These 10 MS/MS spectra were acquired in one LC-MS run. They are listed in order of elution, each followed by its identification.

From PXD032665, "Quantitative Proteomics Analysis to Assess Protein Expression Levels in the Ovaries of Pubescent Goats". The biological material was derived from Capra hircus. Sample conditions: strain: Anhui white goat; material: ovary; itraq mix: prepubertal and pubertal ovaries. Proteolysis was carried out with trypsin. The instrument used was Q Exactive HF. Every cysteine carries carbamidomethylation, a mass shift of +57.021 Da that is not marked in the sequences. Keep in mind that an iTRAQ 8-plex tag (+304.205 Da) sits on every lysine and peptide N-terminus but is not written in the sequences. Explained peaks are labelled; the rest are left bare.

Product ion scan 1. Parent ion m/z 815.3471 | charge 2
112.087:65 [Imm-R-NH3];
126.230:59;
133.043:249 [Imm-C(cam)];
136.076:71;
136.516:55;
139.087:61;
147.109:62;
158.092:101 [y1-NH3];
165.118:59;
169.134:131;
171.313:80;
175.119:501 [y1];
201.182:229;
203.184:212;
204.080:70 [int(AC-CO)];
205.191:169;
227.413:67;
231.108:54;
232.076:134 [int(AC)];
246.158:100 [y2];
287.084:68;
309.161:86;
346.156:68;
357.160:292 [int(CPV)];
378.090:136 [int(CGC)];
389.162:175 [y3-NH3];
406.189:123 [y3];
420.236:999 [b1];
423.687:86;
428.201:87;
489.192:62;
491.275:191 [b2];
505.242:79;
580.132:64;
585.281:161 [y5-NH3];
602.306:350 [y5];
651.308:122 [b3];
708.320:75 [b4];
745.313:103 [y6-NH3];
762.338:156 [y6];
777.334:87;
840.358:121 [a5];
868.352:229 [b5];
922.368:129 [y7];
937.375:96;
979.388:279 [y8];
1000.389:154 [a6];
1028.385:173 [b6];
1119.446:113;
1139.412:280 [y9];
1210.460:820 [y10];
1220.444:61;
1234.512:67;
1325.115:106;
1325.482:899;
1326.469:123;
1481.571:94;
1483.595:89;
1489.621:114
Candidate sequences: {"DACGCCPVCAR": "99%"}
PTMs: only the fixed ones; Theoretical neutral mass: 1628.6834 Da; Share of listed intensity explained: 63%; Bond coverage: 9 of 10; Organism: Capra hircus

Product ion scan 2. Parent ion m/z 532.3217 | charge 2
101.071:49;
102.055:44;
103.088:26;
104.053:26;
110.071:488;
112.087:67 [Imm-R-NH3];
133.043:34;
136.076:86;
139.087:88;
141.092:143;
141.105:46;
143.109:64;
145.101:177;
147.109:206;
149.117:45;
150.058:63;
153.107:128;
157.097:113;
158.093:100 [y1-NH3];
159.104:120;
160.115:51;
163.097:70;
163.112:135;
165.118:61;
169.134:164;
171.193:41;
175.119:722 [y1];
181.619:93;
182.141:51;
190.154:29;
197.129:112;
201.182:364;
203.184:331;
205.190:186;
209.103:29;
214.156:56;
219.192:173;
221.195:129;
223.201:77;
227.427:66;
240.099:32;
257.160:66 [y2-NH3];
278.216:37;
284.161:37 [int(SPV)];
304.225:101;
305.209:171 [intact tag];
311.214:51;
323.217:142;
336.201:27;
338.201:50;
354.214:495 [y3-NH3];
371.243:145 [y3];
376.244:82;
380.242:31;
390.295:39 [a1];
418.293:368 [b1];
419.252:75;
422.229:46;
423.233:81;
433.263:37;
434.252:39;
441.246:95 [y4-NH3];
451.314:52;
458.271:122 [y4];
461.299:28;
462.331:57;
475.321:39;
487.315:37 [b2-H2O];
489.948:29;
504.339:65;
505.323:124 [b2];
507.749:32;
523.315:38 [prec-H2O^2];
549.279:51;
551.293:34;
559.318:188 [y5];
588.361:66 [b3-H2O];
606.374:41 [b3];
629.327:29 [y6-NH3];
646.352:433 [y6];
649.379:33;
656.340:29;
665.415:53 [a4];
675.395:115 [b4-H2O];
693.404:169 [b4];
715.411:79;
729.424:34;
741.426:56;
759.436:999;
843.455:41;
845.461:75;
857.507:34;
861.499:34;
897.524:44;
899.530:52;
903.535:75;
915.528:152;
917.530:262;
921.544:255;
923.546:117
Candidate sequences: {"LSTSPVR": "90%"}
PTMs: only the fixed ones; Theoretical neutral mass: 1062.6340 Da; Share of listed intensity explained: 32%; Bond coverage: 5 of 6

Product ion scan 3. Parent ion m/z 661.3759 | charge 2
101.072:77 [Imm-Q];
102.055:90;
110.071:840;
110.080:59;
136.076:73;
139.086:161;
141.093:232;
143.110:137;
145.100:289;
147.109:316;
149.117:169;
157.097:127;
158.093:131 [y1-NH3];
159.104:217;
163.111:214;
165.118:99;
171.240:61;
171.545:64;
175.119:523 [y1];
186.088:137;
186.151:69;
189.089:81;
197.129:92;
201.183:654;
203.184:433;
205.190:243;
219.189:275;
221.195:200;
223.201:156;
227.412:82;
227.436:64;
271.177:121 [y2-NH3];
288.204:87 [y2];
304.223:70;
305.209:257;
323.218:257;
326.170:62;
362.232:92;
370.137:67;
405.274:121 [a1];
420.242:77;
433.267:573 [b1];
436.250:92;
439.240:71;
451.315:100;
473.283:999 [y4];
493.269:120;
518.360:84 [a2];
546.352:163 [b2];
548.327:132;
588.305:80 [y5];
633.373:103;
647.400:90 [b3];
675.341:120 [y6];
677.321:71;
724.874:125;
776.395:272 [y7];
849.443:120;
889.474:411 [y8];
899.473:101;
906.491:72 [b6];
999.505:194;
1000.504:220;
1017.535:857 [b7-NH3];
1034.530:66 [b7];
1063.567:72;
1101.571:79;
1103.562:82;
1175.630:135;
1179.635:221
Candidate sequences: {"QLTSDGQLR": "90%"}
PTMs: only the fixed ones; Theoretical neutral mass: 1320.7304 Da; Share of listed intensity explained: 36%; Bond coverage: 8 of 8; Organism: Capra hircus

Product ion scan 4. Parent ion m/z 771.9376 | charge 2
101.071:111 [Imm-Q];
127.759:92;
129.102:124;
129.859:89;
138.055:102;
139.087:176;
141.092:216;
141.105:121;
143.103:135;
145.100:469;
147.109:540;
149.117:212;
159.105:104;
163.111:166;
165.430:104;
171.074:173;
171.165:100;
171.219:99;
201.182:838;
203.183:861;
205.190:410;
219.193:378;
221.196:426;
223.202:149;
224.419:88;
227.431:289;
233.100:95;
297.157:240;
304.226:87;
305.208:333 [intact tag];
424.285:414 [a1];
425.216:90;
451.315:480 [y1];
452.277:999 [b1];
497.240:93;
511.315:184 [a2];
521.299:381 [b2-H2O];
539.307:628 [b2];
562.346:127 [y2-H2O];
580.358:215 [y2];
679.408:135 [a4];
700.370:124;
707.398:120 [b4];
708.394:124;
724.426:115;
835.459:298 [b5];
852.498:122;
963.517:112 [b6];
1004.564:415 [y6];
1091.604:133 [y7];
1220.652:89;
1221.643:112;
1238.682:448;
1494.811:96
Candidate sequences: {"FSPAQQEK": "99%"}
PTMs: only the fixed ones; Theoretical neutral mass: 1541.8663 Da; Share of listed intensity explained: 38%; Bond coverage: 6 of 7

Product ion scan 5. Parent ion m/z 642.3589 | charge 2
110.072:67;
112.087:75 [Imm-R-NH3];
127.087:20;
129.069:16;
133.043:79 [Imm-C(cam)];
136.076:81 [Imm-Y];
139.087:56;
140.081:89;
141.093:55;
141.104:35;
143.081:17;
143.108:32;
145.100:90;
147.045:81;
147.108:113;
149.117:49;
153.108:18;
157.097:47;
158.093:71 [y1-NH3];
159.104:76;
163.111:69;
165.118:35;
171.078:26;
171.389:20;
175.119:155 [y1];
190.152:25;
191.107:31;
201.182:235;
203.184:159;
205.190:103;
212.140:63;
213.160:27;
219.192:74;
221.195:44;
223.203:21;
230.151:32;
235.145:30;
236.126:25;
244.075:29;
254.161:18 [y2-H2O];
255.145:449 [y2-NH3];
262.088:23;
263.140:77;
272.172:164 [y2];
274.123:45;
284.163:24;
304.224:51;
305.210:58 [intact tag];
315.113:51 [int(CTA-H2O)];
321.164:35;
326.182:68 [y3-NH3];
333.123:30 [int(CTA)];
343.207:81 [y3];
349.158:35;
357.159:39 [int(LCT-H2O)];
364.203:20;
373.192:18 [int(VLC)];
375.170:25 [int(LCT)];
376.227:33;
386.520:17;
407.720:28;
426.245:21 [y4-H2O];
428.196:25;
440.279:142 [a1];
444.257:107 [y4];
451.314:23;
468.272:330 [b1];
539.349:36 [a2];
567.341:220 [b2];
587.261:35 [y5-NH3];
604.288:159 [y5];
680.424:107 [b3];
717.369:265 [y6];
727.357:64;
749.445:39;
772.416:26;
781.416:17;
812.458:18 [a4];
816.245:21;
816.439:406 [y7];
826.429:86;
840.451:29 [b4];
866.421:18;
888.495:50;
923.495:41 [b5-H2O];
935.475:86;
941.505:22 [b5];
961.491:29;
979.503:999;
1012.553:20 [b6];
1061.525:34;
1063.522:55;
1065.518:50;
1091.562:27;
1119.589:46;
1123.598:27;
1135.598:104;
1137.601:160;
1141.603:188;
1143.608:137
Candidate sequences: {"YVLCTAPR": "99%"}
PTMs: only the fixed ones; Theoretical neutral mass: 1282.7010 Da; Share of listed intensity explained: 43%; Bond coverage: 7 of 7

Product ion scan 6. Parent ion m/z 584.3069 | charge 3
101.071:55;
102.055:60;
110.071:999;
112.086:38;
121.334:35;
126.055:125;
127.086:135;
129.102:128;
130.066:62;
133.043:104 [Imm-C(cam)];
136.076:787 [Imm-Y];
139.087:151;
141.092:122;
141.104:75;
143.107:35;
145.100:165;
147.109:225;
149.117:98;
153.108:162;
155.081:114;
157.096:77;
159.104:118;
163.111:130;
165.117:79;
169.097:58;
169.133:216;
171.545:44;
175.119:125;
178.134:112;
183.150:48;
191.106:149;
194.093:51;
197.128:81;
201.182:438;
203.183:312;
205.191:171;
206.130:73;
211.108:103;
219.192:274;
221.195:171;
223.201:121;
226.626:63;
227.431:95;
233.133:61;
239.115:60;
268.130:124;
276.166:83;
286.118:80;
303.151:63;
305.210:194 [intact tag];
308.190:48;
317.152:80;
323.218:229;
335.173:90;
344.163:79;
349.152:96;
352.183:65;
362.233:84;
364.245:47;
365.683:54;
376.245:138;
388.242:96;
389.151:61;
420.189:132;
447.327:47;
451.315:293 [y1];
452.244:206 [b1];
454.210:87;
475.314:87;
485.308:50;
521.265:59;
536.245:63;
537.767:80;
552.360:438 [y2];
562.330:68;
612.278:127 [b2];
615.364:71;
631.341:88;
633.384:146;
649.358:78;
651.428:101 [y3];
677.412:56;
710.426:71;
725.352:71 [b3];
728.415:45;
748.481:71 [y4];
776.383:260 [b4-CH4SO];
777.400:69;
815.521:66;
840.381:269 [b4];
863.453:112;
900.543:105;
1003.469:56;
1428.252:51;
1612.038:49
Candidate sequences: {"M[Oxidation]CLDYPVTK": "90%"}
PTMs: oxidation on M1; Theoretical neutral mass: 1749.9255 Da; Share of listed intensity explained: 24%; Bond coverage: 8 of 8

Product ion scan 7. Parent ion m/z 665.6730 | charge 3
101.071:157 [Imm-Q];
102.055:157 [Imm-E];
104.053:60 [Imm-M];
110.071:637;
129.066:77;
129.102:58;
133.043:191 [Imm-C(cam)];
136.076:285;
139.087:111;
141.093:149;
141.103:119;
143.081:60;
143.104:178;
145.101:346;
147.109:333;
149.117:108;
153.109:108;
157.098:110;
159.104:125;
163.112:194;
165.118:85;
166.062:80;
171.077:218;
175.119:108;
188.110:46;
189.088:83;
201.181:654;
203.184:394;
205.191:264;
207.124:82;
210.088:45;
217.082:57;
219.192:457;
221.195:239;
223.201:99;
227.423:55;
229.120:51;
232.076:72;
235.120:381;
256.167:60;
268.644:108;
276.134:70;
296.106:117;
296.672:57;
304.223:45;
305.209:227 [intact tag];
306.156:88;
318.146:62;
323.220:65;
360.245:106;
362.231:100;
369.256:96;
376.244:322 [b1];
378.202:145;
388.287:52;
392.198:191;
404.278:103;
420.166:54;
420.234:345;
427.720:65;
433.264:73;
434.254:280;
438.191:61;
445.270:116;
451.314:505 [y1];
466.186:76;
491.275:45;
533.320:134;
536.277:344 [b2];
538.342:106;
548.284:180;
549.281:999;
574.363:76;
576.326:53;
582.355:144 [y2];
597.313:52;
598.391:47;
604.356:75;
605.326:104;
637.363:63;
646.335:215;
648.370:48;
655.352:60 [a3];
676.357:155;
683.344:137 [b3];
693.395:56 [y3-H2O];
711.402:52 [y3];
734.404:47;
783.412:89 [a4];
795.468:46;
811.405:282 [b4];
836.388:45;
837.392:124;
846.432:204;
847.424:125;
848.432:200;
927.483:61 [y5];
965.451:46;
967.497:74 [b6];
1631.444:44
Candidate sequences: {"ACFQVGTSEEMK": "90%"}
PTMs: only the fixed ones; Theoretical neutral mass: 1994.0063 Da; Share of listed intensity explained: 19%; Bond coverage: 9 of 11

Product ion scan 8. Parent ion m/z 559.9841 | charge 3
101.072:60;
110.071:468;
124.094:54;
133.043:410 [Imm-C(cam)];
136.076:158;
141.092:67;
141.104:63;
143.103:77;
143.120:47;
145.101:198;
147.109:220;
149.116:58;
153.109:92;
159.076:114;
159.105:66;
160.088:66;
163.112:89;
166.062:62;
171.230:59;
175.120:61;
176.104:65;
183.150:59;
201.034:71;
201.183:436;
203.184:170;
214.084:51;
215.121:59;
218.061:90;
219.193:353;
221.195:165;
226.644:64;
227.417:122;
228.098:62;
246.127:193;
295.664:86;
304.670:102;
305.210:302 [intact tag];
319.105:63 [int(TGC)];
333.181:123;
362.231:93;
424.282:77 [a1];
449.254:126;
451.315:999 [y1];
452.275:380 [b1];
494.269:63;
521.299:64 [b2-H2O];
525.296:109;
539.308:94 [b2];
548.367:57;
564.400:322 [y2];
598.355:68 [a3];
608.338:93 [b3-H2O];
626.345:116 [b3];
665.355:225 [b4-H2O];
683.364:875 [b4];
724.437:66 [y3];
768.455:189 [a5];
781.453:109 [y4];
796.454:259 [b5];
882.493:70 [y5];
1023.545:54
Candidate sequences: {"FSSGITGCIK": "99%"}
PTMs: only the fixed ones; Theoretical neutral mass: 1676.9381 Da; Share of listed intensity explained: 50%; Bond coverage: 9 of 9

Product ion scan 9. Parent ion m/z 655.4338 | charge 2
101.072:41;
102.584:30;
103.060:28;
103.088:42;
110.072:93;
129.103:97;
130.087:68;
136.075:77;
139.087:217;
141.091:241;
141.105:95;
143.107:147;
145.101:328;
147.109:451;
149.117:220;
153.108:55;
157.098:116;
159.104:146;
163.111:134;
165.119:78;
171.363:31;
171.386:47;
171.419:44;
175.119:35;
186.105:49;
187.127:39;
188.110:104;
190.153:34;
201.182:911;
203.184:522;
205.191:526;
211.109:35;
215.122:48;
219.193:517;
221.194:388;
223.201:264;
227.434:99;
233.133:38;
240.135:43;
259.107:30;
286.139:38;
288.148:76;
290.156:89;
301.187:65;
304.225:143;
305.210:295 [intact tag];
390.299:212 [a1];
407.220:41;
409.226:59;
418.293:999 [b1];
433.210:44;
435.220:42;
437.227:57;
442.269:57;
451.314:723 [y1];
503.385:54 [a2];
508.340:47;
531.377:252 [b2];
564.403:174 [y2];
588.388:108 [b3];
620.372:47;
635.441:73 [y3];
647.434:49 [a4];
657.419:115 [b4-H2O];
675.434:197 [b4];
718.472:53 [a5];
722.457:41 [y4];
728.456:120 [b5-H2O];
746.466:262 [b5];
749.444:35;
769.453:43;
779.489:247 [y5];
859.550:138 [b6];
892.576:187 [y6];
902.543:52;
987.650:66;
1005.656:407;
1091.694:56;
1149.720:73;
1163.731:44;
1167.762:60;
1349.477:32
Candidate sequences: {"LLGSALK": "90%"}
PTMs: only the fixed ones; Theoretical neutral mass: 1308.8590 Da; Share of listed intensity explained: 34%; Bond coverage: 6 of 6

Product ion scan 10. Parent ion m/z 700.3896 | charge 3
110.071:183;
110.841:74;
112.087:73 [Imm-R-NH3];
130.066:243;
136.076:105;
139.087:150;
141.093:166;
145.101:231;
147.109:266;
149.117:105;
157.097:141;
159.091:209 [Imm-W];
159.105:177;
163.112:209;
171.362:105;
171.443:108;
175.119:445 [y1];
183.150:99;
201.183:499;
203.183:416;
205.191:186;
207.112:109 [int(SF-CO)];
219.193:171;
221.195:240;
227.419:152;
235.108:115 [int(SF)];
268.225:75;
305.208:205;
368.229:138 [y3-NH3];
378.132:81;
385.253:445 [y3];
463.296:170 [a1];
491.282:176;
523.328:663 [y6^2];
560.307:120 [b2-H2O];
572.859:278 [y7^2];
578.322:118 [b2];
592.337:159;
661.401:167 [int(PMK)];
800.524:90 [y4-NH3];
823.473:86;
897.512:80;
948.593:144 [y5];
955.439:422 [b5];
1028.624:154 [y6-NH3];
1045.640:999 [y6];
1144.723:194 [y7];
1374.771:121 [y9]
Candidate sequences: {"WSFDDVPMKPLR": "99%"}
PTMs: only the fixed ones; Theoretical neutral mass: 2098.1495 Da; Share of listed intensity explained: 51%; Bond coverage: 7 of 11